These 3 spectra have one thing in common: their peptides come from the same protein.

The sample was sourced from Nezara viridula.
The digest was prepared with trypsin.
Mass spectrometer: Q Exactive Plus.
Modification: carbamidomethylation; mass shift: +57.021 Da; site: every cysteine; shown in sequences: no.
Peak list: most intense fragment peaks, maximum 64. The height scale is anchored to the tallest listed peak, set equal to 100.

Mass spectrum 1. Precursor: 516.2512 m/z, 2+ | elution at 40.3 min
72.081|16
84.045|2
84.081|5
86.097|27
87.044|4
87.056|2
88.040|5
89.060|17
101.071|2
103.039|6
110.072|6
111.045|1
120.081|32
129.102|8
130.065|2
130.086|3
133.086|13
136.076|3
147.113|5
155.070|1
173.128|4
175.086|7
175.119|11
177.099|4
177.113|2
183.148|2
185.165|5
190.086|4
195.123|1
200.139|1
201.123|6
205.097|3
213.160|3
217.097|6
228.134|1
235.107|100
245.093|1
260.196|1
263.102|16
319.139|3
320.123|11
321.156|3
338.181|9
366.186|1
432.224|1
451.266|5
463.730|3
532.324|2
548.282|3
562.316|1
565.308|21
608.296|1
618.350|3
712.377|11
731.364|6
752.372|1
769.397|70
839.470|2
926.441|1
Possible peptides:
1. DFGFNIYR | secure, 99%
Fragment assignments: 86.097: immonium L/I, 87.056: immonium N, 88.040: a1, 120.081: immonium F, 136.076: immonium Y, 175.119: y1, 200.139: NI-CO internal, 205.097: FG internal, 228.134: NI internal, 235.107: a2, 245.093: b2-H2O, 263.102: b2, 319.139: GFN internal, 320.123: b3, 321.156: y2-NH3, 338.181: y2, 432.224: GFNI internal, 451.266: y3, 548.282: y4-NH3, 565.308: y4, 712.377: y5, 752.372: y6-NH3, 769.397: y6

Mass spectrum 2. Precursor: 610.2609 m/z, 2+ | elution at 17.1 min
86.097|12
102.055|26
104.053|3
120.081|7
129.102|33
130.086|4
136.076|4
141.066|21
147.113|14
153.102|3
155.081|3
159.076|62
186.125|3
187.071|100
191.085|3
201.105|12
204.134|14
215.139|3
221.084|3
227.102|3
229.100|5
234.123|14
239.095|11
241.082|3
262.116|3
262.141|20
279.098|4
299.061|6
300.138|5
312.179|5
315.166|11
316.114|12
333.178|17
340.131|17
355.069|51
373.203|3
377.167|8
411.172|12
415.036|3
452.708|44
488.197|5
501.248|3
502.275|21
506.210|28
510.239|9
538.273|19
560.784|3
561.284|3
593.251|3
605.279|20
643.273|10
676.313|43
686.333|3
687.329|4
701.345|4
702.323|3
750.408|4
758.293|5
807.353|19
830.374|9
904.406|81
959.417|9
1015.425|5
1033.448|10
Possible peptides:
1. GEEPMAVEDDK | secure, 99%
Fragment assignments: 102.055: immonium E, 104.053: immonium M, 129.102: y1-H2O, 130.086: y1-NH3, 147.113: y1, 159.076: a2, 187.071: b2, 201.105: PM-CO internal, 227.102: EP internal, 229.100: PM internal, 262.141: y2, 300.138: PMA internal, 316.114: b3, 377.167: y3, 452.708: y8++, 488.197: y4-H2O, 506.210: y4, 605.279: y5, 643.273: PMAVED internal, 676.313: y6, 807.353: y7, 904.406: y8, 1033.448: y9

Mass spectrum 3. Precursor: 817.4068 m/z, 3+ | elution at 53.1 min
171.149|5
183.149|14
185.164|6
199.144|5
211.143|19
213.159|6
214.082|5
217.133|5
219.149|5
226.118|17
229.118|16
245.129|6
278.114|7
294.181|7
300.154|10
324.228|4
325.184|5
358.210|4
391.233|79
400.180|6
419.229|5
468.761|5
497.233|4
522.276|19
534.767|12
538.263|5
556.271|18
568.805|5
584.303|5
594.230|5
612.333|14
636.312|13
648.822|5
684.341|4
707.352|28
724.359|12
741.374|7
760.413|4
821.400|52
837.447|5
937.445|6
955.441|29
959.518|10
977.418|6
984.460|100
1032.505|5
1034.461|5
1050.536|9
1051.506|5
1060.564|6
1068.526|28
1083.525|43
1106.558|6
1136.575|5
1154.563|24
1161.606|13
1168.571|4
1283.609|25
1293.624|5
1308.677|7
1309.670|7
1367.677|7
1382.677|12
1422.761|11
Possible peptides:
1. GSSPQVGDQVLVEAVYNANMPFK | secure, 99%
Fragment assignments: 185.164: VL-CO internal, 213.159: VL internal, 214.082: b3-H2O, 217.133: PF-CO internal, 226.118: PQ internal, 229.118: VE internal, 245.129: PF internal, 278.114: YN internal, 294.181: y2, 300.154: VEA internal, 325.184: PQV internal, 391.233: y3, 400.180: SSPQ internal, 497.233: PQVGD internal, 522.276: y4, 538.263: b6-H2O, 556.271: b6, 636.312: y5, 707.352: y6, 821.400: y7, 937.445: b10-H2O, 955.441: b10, 984.460: y8, 1051.506: b11-NH3, 1068.526: b11, 1083.525: y9, 1154.563: y10, 1283.609: y11, 1367.677: b14, 1382.677: y12

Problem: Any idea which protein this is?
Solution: Cell division cycle and apoptosis regulator protein 1 (NEZAVI_LOCUS13907, A0A9P0HPG6).

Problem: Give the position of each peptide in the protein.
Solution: GSSPQVGDQVLVEAVYNANMPFK (116-138), DFGFNIYR (714-721), GEEPMAVEDDK (1076-1086).

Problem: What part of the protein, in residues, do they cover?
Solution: Residues covered: 42; residues in the protein: 1086; coverage: 4%.